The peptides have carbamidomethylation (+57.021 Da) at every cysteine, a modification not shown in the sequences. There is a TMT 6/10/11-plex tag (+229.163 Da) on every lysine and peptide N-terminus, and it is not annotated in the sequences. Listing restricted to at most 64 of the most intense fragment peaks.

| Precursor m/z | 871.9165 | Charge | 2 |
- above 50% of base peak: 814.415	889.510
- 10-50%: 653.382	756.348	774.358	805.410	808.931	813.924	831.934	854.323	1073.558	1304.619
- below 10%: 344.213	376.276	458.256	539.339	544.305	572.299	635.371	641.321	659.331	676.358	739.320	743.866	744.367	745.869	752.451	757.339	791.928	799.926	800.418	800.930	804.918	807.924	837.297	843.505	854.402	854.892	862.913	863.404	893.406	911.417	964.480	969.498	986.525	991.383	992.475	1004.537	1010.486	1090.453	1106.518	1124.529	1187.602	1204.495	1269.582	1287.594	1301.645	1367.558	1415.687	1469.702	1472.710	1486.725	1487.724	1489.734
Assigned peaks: 889.510 = y5 | 756.348 = b5-H3PO4 | 653.382 = y3 | 854.323 = b5 | 1073.558 = y7-H3PO4 | 1004.537 = y6 | 641.321 = b4-H3PO4 | 539.339 = y2 | 572.299 = b3 | 992.475 = b7-H3PO4 | 376.276 = y1 | 752.451 = y4 | 1106.518 = b8-H3PO4 | 1269.582 = b9-H3PO4 | 893.406 = b6-H3PO4 | 1187.602 = y8-H3PO4 | 1301.645 = y9-H3PO4 | 1090.453 = b7 | 862.913 = prec-H2O^2 | 458.256 = b2 | 863.404 = prec-NH3^2 | 1367.558 = b9 | 344.213 = b1 | 837.297 = b5-NH3 | 635.371 = y3-H2O | 1204.495 = b8 | 986.525 = y6-H2O | 991.383 = b6 | 544.305 = a3
Best candidate: NNNS[Phospho]DHVNYK
P(correct): 0.99
Other candidates: none
Modifications: phosphorylation on S4
Share of listed intensity explained: 42%
Bonds covered: 9 of 9
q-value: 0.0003
Taxon: Plasmodium falciparum

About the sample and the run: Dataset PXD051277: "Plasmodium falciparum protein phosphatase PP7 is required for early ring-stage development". Organism of origin: Plasmodium falciparum 3D7. Experimental condition: strain: 3D7 DiCre PP7-HA:loxP; material: schizonts (saponin-lysed parasite pellet); medium: RPMI 1640 with Albumax II in human erythrocytes; extract: SMOAC phosphopeptide enrichment, basic reversed-phase fractionation; tmt channels: vehicle (DMSO) vs rapamycin-induced PP7 disruption, 5 each; fraction: fraction 4. The peptides come from proteins digested with trypsin. The peptide ions were fragmented by CID; the mass spectrometer was Orbitrap Eclipse.